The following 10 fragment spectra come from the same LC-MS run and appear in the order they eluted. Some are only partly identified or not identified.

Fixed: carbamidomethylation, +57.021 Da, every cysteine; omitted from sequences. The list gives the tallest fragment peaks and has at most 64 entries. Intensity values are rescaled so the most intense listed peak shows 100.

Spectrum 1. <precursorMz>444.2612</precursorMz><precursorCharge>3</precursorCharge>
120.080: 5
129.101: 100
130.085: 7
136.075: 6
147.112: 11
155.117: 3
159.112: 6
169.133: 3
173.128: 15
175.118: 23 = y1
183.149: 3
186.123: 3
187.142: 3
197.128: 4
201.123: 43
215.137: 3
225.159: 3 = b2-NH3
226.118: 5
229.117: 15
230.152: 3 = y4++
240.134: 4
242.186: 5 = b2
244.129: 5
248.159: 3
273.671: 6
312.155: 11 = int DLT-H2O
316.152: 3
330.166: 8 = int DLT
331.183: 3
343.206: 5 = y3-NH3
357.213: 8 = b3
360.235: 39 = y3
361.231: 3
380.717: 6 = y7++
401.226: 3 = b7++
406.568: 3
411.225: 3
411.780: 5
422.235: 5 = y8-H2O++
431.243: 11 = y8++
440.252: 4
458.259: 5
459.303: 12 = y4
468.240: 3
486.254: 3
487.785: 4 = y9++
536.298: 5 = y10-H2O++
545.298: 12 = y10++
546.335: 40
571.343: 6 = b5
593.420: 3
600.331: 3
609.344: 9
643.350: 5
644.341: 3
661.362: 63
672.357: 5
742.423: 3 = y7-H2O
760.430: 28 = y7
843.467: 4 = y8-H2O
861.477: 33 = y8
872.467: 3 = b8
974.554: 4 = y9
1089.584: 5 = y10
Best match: VK(me)DLTSE(me)AVGKR (likely)

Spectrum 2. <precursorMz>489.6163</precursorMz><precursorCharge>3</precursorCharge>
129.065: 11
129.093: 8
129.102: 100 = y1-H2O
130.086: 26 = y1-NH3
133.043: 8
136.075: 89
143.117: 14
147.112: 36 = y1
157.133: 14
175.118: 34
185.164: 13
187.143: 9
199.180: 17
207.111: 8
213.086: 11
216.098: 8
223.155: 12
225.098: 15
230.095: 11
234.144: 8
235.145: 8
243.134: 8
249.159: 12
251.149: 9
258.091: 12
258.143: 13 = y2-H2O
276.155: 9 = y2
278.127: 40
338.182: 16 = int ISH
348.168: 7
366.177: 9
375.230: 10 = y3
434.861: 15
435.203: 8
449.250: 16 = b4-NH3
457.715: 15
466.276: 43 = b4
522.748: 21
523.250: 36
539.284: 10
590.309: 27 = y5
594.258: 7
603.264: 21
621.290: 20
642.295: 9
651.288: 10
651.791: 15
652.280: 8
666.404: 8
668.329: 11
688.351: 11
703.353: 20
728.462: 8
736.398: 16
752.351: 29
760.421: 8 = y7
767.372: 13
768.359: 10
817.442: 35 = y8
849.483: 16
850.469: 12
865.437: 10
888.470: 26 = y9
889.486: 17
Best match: KISHLAGGISQVEK (confident)
Molecular formula: C64H111N19O20; Monoisotopic mass: 1465.8253 Da

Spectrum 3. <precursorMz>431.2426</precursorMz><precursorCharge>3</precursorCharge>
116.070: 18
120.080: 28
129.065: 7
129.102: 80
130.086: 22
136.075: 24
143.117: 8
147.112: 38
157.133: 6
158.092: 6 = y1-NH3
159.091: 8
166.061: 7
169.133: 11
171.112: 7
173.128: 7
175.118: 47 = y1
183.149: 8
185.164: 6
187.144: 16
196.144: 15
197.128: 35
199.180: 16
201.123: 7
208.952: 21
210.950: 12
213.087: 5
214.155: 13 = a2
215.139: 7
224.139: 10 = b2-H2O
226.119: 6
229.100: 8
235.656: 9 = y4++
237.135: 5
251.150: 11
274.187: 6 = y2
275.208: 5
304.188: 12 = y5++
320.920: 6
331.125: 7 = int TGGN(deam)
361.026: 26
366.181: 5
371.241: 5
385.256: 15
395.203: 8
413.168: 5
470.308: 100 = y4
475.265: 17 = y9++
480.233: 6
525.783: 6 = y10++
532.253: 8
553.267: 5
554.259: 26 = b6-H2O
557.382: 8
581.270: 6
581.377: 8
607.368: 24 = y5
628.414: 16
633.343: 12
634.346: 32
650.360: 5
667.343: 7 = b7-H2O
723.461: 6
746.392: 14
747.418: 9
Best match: QLTGGN(deam)IHPVVR (probable)
Molecular formula: C56H94N18O17; Monoisotopic mass: 1290.7044 Da

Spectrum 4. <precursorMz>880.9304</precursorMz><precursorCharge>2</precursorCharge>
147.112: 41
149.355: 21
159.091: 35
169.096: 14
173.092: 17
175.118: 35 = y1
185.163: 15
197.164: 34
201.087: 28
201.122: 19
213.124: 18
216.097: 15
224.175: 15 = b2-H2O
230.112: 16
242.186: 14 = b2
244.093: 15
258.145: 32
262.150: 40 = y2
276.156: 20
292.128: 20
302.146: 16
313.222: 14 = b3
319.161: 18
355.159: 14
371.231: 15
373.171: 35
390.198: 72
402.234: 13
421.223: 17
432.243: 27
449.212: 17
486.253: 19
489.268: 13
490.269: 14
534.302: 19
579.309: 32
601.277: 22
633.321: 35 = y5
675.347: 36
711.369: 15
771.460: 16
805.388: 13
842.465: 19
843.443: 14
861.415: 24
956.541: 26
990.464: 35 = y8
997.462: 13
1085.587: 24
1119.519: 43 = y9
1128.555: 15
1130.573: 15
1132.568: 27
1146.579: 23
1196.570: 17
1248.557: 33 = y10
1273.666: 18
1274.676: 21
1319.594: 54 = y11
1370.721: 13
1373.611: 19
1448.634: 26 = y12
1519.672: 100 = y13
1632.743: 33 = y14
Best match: KLAEAEEELDELESR (confident)
Molecular formula: C73H121N19O31; Monoisotopic mass: 1759.8476 Da

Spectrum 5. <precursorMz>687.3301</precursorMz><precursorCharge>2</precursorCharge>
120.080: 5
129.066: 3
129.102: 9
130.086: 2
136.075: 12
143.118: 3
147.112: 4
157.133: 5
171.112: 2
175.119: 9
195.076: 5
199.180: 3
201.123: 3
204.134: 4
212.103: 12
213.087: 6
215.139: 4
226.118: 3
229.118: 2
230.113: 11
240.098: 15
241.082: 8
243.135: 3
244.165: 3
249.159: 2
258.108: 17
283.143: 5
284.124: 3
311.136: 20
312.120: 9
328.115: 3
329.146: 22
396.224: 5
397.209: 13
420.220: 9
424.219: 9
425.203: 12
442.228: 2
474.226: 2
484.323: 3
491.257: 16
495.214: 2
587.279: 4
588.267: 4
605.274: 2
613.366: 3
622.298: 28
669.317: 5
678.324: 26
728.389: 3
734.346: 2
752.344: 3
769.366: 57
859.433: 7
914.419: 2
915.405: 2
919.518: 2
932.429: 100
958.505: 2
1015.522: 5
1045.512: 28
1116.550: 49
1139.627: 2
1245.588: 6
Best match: no confident match

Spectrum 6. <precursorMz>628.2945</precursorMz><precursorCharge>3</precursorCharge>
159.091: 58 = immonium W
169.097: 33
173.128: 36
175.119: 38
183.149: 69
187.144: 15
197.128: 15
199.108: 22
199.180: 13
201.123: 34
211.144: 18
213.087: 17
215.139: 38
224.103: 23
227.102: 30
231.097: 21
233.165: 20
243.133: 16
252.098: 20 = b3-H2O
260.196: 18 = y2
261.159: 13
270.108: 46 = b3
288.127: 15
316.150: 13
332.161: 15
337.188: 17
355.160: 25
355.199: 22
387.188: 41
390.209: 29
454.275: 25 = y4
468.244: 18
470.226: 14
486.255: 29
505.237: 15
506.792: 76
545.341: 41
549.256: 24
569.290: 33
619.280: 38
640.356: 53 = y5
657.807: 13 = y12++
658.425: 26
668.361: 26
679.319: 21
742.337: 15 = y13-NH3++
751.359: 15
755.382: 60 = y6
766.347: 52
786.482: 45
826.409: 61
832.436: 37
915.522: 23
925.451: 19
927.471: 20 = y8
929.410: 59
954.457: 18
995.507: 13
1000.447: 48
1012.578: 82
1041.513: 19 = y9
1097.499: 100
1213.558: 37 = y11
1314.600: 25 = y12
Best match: N(deam)GPIWTGDNTADWGHLK (probable)
Molecular formula: C84H119N23O27; Monoisotopic mass: 1881.8646 Da

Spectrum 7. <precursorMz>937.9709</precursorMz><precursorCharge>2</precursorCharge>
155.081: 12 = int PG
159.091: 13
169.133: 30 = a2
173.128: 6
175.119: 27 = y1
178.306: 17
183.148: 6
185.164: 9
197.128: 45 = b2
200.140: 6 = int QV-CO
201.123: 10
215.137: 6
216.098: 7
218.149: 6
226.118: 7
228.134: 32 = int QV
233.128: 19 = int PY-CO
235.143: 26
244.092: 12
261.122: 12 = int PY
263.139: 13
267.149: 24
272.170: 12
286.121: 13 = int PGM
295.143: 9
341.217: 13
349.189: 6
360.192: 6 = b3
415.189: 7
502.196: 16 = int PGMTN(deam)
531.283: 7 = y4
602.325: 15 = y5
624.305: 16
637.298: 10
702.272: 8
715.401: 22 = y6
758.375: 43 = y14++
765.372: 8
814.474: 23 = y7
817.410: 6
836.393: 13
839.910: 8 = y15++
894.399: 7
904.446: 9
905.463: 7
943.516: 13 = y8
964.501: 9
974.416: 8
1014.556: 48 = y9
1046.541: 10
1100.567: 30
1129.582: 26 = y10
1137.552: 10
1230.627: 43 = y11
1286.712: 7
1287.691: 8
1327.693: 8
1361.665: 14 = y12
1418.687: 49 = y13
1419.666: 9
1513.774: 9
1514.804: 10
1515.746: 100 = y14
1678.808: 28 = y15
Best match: VPYPGMTN(deam)AEVLAQVER (confident)
Molecular formula: C82H131N21O27S; Monoisotopic mass: 1873.9244 Da

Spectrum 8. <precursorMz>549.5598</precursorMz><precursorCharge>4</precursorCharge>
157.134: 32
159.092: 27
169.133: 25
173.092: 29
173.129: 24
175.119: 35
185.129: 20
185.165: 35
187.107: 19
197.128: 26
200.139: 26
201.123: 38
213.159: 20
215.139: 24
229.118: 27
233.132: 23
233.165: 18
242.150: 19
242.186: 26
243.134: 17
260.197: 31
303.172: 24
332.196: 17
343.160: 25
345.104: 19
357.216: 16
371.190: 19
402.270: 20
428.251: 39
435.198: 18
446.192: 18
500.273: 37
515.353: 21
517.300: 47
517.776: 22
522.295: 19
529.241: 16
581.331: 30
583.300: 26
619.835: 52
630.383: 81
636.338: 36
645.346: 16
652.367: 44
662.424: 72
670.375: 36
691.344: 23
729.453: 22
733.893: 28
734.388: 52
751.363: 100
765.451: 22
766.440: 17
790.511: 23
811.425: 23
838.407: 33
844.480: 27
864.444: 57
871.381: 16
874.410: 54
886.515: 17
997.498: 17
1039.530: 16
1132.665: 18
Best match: unidentified

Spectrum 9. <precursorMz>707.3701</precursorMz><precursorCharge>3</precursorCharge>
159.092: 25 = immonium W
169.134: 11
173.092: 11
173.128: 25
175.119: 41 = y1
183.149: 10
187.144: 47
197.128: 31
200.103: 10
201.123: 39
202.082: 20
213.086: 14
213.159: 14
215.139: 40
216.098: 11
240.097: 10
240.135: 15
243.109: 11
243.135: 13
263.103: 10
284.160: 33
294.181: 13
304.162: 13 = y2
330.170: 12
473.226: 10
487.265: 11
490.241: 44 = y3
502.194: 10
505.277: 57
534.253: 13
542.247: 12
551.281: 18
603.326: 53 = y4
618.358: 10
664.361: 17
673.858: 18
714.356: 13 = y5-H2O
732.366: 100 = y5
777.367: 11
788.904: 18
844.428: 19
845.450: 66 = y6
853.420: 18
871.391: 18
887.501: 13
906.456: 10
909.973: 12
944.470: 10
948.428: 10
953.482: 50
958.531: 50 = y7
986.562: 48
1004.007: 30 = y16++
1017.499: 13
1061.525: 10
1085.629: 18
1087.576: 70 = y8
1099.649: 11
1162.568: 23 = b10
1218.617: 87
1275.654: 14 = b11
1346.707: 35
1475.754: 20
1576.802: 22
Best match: LASLE(me)TEKM(ox)ELLELWER (unlikely); LASLETE(me)KM(ox)ELLELWER (unlikely); LASLETEK(me)M(ox)ELLELWER (unlikely)
The peaks do not settle the modification site.

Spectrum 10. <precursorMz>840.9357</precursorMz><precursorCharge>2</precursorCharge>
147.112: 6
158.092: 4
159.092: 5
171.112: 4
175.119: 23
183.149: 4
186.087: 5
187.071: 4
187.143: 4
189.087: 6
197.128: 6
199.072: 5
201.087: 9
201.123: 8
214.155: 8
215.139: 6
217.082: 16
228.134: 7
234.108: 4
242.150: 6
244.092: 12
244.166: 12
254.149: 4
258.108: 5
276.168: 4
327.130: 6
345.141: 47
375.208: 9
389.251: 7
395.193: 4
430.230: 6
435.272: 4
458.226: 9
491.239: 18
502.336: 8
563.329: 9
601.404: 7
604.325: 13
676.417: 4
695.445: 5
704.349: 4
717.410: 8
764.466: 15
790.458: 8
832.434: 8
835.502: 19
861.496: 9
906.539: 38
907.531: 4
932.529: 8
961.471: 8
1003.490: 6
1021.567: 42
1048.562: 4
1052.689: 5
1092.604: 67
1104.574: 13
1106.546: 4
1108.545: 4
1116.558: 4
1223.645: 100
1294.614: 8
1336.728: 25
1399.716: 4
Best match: no reliable match

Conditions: Conditions of this sample: organism: Dichocoenia stokesii; material: coral nubbin (tissue with skeleton). Cleaved with trypsin. Instrument = Orbitrap Fusion Lumos.